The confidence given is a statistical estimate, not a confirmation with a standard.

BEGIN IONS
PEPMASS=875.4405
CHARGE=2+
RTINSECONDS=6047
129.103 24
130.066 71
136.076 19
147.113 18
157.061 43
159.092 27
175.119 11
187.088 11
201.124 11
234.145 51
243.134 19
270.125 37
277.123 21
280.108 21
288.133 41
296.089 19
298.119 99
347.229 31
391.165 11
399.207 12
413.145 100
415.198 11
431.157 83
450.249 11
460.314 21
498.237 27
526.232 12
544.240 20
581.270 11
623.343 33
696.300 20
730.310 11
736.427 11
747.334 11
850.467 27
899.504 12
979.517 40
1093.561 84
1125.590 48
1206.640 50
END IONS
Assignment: EWDLLNENIM[Dioxidation]LLSK (probable)
PTMs: dioxidation on M10
Molecular formula: C77H124N18O26S
Monoisotopic mass: 1748.8655 Da
Error: +0.5 ppm
Explained intensity: 67%
Bonds covered: 11 of 13
Peak identities: 147.11: y1, 234.15: y2, 347.23: y3, 460.31: y4, 623.34: y5, 736.43: y6, 850.47: y7, 979.52: y8, 1093.56: y9, 1206.64: y10, 431.16: b3, 544.24: b4, 129.10: y1-H2O, 298.12: b2-H2O, 413.15: b3-H2O, 526.23: b4-H2O, 288.13: a2, 201.12: int(LS), 277.12: int(IM[Dioxidation]), 391.17: int(NIM[Dioxidation]), 415.20: int(WDL), 159.09: immonium W

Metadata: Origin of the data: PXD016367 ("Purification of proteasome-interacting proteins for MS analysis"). Sample species: Homo sapiens. Experimental condition: strain: HCT116; material: cells; genotype: PSMD6-EGFP-3xFLAG knock-in (homozygous); treatment: formaldehyde cross-linking 0.2%; extract: anti-FLAG pull-down, FLAG peptide elution. Proteolysis: trypsin. Acquisition details: instrument Q Exactive, fragmentation HCD.